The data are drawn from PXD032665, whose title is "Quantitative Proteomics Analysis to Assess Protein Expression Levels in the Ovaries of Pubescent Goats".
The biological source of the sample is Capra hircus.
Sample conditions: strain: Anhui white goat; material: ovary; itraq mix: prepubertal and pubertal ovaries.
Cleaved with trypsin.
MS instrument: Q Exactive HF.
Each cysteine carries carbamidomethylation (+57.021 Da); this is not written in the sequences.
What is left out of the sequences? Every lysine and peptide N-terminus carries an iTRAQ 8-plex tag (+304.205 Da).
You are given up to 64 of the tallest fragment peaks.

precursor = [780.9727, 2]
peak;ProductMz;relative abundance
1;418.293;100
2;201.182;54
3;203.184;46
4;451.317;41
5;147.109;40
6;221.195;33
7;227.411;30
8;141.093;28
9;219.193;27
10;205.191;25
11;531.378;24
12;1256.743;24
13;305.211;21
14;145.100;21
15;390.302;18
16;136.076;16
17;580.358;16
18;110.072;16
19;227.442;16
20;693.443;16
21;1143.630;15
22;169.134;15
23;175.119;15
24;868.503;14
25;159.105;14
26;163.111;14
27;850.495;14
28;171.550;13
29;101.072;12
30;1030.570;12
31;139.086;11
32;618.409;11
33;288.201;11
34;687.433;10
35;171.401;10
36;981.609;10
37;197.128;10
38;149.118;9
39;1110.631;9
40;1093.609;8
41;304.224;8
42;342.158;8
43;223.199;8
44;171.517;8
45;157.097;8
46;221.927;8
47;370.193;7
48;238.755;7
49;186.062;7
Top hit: LLSSYLEK
Probability: 99%
Mods: only the fixed ones
Molecular formula: C58[13C]14H121N15[15N]2O20
Calculated monoisotopic mass: 1559.9384 Da
Intensity explained: 35%
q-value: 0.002
Observed mass: 1559.931 Da
Order taken from the database: S4-Y5
Labelled peaks:
136.076,immonium Y
305.211,intact tag
390.302,a1+
418.293,b1+
451.317,y1+
531.378,b2+
580.358,y2+
618.409,b3+
687.433,b4-H2O+
693.443,y3+
850.495,b5-H2O+
868.503,b5+
1030.570,y6+
1110.631,b7+